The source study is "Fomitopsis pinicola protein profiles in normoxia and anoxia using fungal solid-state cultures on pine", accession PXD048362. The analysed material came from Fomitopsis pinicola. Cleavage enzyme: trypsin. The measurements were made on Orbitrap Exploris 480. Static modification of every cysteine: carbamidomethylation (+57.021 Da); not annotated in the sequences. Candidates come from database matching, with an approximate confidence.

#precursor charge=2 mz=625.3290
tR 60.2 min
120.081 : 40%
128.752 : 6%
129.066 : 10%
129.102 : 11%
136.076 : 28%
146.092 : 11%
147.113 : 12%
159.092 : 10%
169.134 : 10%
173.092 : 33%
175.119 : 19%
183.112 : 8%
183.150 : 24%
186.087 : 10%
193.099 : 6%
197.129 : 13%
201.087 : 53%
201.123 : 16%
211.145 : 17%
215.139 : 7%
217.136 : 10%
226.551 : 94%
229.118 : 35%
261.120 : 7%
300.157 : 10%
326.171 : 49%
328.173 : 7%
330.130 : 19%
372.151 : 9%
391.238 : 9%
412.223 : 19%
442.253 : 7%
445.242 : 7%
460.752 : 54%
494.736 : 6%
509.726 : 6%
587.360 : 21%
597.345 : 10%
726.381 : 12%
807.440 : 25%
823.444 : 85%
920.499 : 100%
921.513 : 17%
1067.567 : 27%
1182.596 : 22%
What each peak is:
m/z 147.113: y1 +K
m/z 391.238: y3 +MI
m/z 587.360: y5 +PV
m/z 807.440: y7 +GY
m/z 201.087: b2 +AE
m/z 330.130: b3 +E
m/z 129.102: y1-H2O
m/z 173.092: a2
m/z 136.076: Y immonium
Proposed peptides:
* AEEIGYPVMIK (0.99)
PTMs: none; Calculated monoisotopic mass: 1248.6424 Da; Precursor mass error: +0.8 ppm; Backbone bonds with an ion: 6 of 10; Precursor neutral mass: 1248.643 Da
Further peaks fit a co-eluting peptide: LDAGQPLDFPPETAHIR/3 at m/z 626.32, with y1 175.119, b2 229.118, b3 300.157, y5 597.345, y7 823.444, y8 920.499, y9 1067.567, y10 1182.596